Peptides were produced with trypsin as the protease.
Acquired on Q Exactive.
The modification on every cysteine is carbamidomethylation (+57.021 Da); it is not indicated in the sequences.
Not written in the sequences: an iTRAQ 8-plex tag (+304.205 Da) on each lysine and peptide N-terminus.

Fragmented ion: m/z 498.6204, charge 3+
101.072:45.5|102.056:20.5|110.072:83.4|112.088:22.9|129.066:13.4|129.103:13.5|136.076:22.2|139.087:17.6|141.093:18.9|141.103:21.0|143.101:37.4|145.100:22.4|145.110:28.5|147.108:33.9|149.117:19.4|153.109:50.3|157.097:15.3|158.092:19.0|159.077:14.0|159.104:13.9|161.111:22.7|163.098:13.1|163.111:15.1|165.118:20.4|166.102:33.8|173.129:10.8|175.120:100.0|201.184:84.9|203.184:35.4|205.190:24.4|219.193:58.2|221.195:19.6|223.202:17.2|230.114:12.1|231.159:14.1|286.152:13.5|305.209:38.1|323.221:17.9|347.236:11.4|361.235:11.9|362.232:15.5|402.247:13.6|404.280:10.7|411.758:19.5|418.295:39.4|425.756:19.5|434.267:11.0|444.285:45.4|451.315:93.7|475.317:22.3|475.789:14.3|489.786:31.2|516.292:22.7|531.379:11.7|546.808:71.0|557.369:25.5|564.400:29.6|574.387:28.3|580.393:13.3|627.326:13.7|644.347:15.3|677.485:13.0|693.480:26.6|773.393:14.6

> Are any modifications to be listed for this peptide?
No modification to report.

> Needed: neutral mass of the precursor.
The value is 1492.839 Da, the product of (m/z − 1.00728) and 3.

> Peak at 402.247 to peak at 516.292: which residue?
The spacing comes out at 114.045. That corresponds to asparagine (N), residue mass 114.043.

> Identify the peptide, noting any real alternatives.
1) RLFEQNVQR (99%)

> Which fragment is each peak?
175.120 = y1+, 546.808 = b6++, 101.072 = imm. Q, 489.786 = b5++, 574.387 = b2+, 693.480 = a3+, 557.369 = b2-NH3+, 112.088 = imm. R-NH3, 516.292 = y4+, 102.056 = imm. E, 425.756 = b4++, 158.092 = y1-NH3+, 644.347 = y5+, 773.393 = y6+, 231.159 = b1++, 627.326 = y5-NH3+, 402.247 = y3+, 286.152 = y2-NH3+, 361.235 = b3++

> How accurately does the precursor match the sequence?
The theoretical m/z is 498.6212, which gives an error of -1.6 ppm.